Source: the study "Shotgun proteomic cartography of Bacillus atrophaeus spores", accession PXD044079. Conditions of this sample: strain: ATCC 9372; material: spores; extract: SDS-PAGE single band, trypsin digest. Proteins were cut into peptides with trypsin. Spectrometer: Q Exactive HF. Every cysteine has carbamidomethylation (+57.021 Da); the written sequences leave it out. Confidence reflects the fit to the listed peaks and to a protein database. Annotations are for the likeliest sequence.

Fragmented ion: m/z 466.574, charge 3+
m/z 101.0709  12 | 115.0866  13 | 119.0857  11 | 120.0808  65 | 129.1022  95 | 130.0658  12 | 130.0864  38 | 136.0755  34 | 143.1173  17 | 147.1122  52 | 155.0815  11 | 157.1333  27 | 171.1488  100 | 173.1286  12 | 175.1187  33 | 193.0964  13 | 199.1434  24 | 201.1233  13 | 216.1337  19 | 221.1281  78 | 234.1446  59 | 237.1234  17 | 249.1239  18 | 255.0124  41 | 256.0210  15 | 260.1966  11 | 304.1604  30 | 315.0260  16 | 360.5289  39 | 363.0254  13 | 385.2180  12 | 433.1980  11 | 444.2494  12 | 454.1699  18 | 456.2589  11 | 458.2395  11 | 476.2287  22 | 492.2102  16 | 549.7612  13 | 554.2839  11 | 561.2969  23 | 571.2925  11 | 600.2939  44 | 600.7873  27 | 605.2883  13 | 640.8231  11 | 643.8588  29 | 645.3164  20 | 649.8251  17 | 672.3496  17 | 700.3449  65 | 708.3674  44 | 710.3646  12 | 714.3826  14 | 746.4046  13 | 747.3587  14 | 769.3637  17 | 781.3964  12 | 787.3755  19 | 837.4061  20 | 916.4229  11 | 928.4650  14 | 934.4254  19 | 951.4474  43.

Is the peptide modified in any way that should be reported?
No, none.

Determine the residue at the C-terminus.
The residue is arginine (R).

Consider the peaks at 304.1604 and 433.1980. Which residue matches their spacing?
The spacing of 129.0376 matches glutamate (E), whose residue mass is 129.0426.

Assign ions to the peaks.
171.1488 = a2, 120.0808 = imm(F), 600.2939 = y9++, 708.3674 = y5, 951.4474 = y7, 175.1187 = y1, 304.1604 = y2, 199.1434 = b2, 561.2969 = b5, 476.2287 = y7++, 837.4061 = b7, 934.4254 = y7-NH3, 649.8251 = y10++, 492.2102 = int TFNE, 549.7612 = y8++, 433.1980 = y3, 640.8231 = y10-H2O++

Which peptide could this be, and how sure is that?
1) VVTFNEFKEER (confident, 99%)

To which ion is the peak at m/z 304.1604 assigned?
m/z 304.1604 represents y2, namely the last 2 residues (ER), charge 1+.

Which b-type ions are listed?
b2, b5 and b7.

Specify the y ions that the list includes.
y1, y2, y3, y5, y7, y8, y9 and y10.

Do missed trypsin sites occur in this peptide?
No cut occurred after K8, so the count is 1.